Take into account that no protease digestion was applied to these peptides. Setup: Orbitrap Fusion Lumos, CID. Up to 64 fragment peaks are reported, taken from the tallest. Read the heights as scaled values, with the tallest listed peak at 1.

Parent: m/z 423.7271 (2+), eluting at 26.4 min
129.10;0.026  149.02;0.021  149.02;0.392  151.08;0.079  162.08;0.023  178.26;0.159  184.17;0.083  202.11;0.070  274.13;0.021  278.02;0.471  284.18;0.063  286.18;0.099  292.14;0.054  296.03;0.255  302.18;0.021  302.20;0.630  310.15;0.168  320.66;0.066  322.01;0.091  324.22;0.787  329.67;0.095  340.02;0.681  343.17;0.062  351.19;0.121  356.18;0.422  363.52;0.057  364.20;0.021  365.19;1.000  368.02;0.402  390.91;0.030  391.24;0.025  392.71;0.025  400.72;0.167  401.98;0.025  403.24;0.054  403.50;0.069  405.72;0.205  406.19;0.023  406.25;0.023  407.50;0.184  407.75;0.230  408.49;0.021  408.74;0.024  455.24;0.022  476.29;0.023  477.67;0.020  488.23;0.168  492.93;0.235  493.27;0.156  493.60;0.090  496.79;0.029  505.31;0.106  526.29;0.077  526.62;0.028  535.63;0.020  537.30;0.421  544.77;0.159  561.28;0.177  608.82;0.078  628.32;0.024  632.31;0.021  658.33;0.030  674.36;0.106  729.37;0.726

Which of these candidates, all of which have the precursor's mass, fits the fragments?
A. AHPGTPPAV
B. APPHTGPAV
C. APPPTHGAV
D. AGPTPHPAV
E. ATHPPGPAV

Candidate E.

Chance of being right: 99%
Annotation: y3 = 286.18; b3-H2O = 292.14; b3 = 310.15; b7-H2O²⁺ = 320.66; b7²⁺ = 329.67; b8-H2O²⁺ = 356.18; b8²⁺ = 365.19; y6 = 537.30; b6 = 561.28; b7 = 658.33; y7 = 674.36; b8 = 729.37